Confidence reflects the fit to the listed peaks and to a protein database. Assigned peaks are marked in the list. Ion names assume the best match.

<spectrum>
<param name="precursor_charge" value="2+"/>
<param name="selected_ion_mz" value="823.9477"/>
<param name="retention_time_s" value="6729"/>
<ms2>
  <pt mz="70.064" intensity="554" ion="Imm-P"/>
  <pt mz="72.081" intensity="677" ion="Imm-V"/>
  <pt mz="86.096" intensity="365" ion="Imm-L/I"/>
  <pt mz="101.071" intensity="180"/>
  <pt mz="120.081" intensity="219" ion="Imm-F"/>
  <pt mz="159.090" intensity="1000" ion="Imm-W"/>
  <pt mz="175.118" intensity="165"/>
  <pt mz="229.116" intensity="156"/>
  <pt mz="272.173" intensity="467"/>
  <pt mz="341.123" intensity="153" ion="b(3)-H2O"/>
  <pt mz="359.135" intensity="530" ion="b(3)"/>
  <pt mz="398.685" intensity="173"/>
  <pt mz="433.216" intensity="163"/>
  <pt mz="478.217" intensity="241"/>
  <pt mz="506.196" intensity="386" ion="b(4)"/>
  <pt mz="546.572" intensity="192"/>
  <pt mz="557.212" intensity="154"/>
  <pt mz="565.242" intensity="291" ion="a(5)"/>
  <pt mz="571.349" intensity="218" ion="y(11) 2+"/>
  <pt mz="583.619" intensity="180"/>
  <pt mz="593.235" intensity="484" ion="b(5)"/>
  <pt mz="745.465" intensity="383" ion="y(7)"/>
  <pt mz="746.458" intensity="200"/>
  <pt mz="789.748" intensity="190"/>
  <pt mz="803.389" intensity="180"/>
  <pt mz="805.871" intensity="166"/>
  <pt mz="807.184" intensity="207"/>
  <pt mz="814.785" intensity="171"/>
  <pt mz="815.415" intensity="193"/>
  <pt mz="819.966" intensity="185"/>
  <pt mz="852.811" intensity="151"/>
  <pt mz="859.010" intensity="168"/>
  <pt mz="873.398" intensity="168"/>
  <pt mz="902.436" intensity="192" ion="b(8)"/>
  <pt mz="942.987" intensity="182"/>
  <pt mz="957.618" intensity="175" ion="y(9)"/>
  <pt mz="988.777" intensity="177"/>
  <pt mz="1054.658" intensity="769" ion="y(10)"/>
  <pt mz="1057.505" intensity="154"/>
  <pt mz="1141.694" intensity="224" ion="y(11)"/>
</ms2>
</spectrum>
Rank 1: GDWFSPLVAPVFIAK (90%)
Mods: none
Calculated monoisotopic mass: 1645.8868 Da
Explained intensity: 59%
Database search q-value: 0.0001
Source protein: Molybdopterin oxidoreductase (moz, I3R6P0)
Taxon: Haloferax mediterranei
Observed mass: 1645.881 Da

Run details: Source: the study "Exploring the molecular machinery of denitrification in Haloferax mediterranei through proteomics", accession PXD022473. The sample was taken from Haloferax mediterranei ATCC 33500. Experimental condition: strain: R-4 (ATCC 33500); material: membrane fraction (detergent micelles); genotype: wild type; treatment: anaerobic with 50 mM nitrate (denitrifying); time: 6 days anaerobic incubation; medium: 20% salt water with 0.5% yeast extract; extract: Triton X-100 solubilised membrane proteins; method: reversed-phase peptide LC, positive ESI QTOF, Auto MS/MS. The proteins were cleaved with trypsin. Fragmentation used: CID.